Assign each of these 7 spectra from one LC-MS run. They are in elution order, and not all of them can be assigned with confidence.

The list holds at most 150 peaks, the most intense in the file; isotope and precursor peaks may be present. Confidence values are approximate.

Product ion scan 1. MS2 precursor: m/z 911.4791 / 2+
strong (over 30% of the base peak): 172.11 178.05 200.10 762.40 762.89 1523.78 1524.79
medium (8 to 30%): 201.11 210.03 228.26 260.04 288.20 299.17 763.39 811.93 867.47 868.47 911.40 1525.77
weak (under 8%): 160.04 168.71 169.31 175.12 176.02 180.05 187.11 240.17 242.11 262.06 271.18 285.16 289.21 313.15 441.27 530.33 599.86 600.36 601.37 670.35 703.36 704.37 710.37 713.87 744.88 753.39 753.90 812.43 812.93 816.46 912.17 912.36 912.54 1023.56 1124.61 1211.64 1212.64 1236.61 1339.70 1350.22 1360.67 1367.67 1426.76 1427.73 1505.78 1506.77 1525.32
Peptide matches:
1) [Carbamidomethyl]-AAVPSGASTGVHEALELR - fair, 70%
2) another sequence or form - speculative, 30%
Marked peaks:
200.10 b2
1524.79 y15 13C
1523.78 y15
762.40 y15++
762.89 y15++ 13C
172.11 a2
763.39 y15++ 13C2
299.17 b3
867.47 y7
868.47 y7 13C
201.11 b2 13C
288.20 y2
811.93 y16++
601.37 y5
1211.64 y11
175.12 y1
1023.56 y9
713.87 y14++
313.15 internal PSGA
1212.64 y11 13C
1124.61 y10
1339.70 y13
703.36 b15++
812.43 y16++ 13C
670.35 y13++
753.90 y15-H2O++ 13C
1506.77 y15-NH3
242.11 internal PSG
753.39 y15-H2O++
530.33 y4
1505.78 y15-H2O
271.18 a3
289.21 y2 13C

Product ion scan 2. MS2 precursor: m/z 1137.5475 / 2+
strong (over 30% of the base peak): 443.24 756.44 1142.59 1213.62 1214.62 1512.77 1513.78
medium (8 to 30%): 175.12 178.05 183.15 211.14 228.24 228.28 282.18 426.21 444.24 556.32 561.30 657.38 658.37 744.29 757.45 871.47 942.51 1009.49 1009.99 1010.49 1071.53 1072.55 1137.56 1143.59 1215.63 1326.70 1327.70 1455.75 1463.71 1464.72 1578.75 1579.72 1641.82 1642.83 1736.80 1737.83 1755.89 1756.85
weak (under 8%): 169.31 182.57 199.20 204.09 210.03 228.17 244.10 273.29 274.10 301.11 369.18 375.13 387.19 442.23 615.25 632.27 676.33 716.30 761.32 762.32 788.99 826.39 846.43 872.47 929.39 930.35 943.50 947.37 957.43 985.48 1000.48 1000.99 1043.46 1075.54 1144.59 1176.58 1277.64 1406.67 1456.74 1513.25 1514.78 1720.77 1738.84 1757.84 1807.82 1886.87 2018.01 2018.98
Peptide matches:
1) LDGTTNEGELTAEADVTLPNGR as its M+1 isotope - tentative, 60%
2) LDGTTN[Deamidated]EGELTAEADVTLPNGR - speculative, 30%
The extra dalton could be deamidation or an isotope peak.
Marked peaks under the best match:
443.24 y4
1142.59 y11
756.44 y7
1143.59 y11 13C
657.38 y6
942.51 y9
556.32 y5
444.24 y4 13C
871.47 y8
426.21 y4-NH3
757.45 y7 13C
175.12 y1
943.50 y9 13C
387.19 b4
369.18 b4-H2O
1144.59 y11 13C2
274.10 internal DGT
985.48 y19-H2O++
872.47 y8 13C

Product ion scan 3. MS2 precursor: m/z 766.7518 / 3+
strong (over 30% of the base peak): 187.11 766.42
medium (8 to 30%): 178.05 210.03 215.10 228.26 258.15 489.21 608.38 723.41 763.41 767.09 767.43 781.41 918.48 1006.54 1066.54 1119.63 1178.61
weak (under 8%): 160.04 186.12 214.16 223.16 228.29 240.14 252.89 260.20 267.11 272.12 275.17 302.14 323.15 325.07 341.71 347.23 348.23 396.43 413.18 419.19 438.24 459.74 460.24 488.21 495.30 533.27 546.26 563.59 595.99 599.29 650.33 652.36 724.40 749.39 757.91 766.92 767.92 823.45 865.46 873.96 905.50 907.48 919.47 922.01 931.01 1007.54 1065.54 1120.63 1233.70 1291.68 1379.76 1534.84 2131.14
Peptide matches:
1) DVIGQHISGVILFHETLYQK as its M+1 isotope - firm, 99%
Residues the ladder does not order: D1-V2, I3-H6, Q19-K20
Marked peaks:
766.42 precursor+++
187.11 a2
1006.54 b10
918.48 y7
215.10 b2
258.15 y2-NH3
781.41 y6
1066.54 y8 13C
763.41 b7
1178.61 y9
1119.63 b11
907.48 b9
1065.54 y8
1534.84 y13
650.33 b6
1120.63 b11 13C
823.45 b15++
275.17 y2
865.46 b16-NH3++
1007.54 b10 13C
652.36 y5
323.15 internal GQH
922.01 b17-NH3++
1291.68 y10
1379.76 b13
533.27 y8++
724.40 y12++
873.96 b16++
438.24 y3
460.24 y7++ 13C
459.74 y7++
267.11 internal HE

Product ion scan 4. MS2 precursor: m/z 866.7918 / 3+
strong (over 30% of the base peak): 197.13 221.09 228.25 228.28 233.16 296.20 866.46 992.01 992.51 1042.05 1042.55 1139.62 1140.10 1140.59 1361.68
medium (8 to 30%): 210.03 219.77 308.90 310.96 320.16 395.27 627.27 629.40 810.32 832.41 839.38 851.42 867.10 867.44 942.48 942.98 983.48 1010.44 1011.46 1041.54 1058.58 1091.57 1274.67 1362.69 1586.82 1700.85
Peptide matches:
1) YGVPVVVAINSHSTDTQAELELVR as its M+1 isotope - good, 90%
Residues the ladder does not order: Y1-G2, P4-V6, A8-H12, T14-D15, T16-E19, E21-R24
Marked peaks:
866.46 precursor+++
221.09 b2
296.20 internal VPV
1361.68 y12
1139.62 y21++
992.01 y18++
1042.55 b20++ 13C2
992.51 y18++ 13C
1042.05 b20++ 13C
1362.69 y12 13C
1041.54 b20++
942.48 y17++
1274.67 y11
395.27 internal VPVV
1058.58 y9
629.40 y5
942.98 y17++ 13C
320.16 b3
983.48 y18-NH3++

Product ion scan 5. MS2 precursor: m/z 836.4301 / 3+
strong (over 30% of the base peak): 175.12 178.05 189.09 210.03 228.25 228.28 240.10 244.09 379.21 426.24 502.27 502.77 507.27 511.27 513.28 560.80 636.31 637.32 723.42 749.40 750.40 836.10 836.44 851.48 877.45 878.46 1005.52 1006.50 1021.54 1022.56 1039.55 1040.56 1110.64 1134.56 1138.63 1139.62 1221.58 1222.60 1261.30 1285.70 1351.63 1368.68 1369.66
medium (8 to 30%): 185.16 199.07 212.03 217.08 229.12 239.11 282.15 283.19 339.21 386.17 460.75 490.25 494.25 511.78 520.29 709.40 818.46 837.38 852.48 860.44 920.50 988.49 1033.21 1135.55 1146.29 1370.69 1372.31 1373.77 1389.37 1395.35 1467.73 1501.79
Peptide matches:
1) N[Deamidated]GAIRPLQSTVFSEQQLEQGFR as its M+1 isotope - good, 90%
Residues the ladder does not order: N1-A3, I4-R5, P6-L7, S9-T10, G20-F21
Marked peaks:
749.40 y6
1138.63 b11
1221.58 y10
877.45 y7
1005.52 y8
507.27 y4
1368.68 y11
175.12 y1
636.31 y5
1021.54 b10-H2O
379.21 y3
836.44 precursor+++ 13C
1039.55 b10
851.48 b8
511.27 b10-H2O++
1134.56 y9
513.28 b5
1285.70 b12
1139.62 b11 13C
426.24 b8++
1040.56 b10 13C
723.42 b7
637.32 y5 13C
836.10 precursor+++
560.80 b11-H2O++
244.09 b3
189.09 internal ST
750.40 y6 13C
1351.63 y11-NH3
1501.79 b14
988.49 y8-NH3
490.25 y4-NH3
1467.73 y12
520.29 b10++
920.50 b9-H2O
860.44 y7-NH3
199.07 internal SE-H2O
386.17 internal EQQ
852.48 b8 13C
460.75 b9-H2O++
494.25 y8-H2O++
217.08 internal SE

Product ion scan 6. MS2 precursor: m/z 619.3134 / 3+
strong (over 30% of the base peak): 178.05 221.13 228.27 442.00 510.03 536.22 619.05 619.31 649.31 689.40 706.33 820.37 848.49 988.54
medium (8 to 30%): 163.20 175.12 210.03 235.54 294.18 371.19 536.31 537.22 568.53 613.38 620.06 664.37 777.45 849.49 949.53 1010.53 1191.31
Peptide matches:
1) M[Oxidation]SAT[Dehydrated]FIGNSTAIQELFK - speculative, 35%
2) M[Oxidation]S[Dehydrated]ATFIGNSTAIQELFK - speculative, 35%
3) M[Oxidation]SATFIGNS[Dehydrated]TAIQELFK - speculative, 15%
4) another sequence or form - speculative, 15%
These differ only in where the modification sits.
Marked peaks under the best match:
619.31 precursor+++
536.22 b5
649.31 b6
706.33 b7
848.49 y7
820.37 b8
536.31 y4
664.37 y5
294.18 y2
777.45 y6
949.53 y8
849.49 y7 13C
537.22 b5 13C
371.19 internal IQE

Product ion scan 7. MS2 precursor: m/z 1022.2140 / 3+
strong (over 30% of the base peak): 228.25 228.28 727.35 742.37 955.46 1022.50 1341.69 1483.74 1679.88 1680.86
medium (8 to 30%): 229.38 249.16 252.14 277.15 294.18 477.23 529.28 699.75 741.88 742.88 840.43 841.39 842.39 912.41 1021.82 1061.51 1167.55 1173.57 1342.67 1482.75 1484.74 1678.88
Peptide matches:
1) YIAELAGNNNIVLPVPAFNVIN[Deamidated]GGSHAGNK - good, 85%
2) another sequence or form - speculative, 15%
Mass error: +13.8 ppm; Residues the ladder does not order: Y1-I2, A3-E4, L5-I11, V12-L13, P14-V15, P16-V20, G23-K30
Marked peaks:
1483.74 y15
1679.88 y17
742.37 y15++
955.46 y10
727.35 y8
1484.74 y15 13C
249.16 a2
842.39 y9
277.15 b2
477.23 b4
742.88 y15++ 13C
529.28 internal PAFNV
840.43 y17++
1173.57 b11
294.18 internal PVP

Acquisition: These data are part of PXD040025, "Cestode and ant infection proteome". Origin (species): Temnothorax nylanderi. The protein sample was treated with trypsin for digestion. Precursors were fragmented using HCD; instrument: Q Exactive HF.